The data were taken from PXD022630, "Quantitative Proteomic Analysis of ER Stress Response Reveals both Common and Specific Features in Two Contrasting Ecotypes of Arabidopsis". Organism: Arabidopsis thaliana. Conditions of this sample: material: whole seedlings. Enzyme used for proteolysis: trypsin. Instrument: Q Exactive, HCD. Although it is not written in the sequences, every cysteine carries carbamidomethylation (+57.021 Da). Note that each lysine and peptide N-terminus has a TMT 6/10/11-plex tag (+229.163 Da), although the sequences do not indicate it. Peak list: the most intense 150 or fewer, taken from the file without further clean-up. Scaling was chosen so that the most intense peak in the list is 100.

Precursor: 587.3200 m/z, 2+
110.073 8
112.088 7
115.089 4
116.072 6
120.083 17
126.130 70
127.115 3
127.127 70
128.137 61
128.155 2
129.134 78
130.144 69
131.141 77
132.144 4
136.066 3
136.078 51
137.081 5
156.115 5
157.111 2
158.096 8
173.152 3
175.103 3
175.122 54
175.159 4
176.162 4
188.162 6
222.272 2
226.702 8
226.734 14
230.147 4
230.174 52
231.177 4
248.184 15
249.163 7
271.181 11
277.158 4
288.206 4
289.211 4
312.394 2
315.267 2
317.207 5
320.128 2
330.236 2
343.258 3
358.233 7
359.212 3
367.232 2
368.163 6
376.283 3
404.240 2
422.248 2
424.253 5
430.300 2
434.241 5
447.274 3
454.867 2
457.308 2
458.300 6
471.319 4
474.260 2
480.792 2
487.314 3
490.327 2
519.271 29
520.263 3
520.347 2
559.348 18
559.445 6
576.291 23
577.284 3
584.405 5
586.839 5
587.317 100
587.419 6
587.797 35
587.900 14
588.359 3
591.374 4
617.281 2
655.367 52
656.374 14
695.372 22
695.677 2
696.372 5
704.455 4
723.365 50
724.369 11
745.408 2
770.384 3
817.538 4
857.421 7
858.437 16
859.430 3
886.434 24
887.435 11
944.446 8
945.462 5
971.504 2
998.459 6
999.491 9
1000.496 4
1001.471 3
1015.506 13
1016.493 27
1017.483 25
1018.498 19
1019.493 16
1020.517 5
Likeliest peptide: SSDGFYIR - confident
Modifications: only the fixed ones
Formula: C50[13C]4H81N12[15N]O16
Calculated monoisotopic mass: 1172.6029 Da
Precursor mass error: +19.2 ppm
Matched intensity: 73%
Bonds covered: 7 of 7
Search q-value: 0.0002
Residues the ladder does not order: none
Labelled peaks: 587.317 parent++, 129.134 reporter ion, 131.141 reporter ion, 127.127 reporter ion, 126.130 reporter ion, 130.144 reporter ion, 128.137 reporter ion, 175.122 y1+, 230.174 intact tag, 655.367 y5+, 136.078 Y immonium, 723.365 b5+, 519.271 b3+, 886.434 b6+, 576.291 b4+, 695.372 a5+, 120.083 F immonium, 858.437 a6+, 656.374 y5+ M+1, 724.369 b5+ M+1, 271.181 y2-NH3+, 887.435 b6+ M+1, 999.491 b7+, 158.096 y1-NH3+, 249.163 internal YI-CO, 857.421 y7+, 112.088 R-NH3 immonium, 368.163 internal GFY, 317.207 b1+, 696.372 a5+ M+1, 434.241 y3-NH3+, 137.081 Y immonium M+1, 277.158 internal YI, 1000.496 b7+ M+1, 132.144 reporter ion M+1, 288.206 y2+, 231.177 intact tag M+1, 770.384 y6+, 859.430 a6+ M+1, 971.504 a7+, 157.111 y1-H2O+, 404.240 b2+, 320.128 internal DGF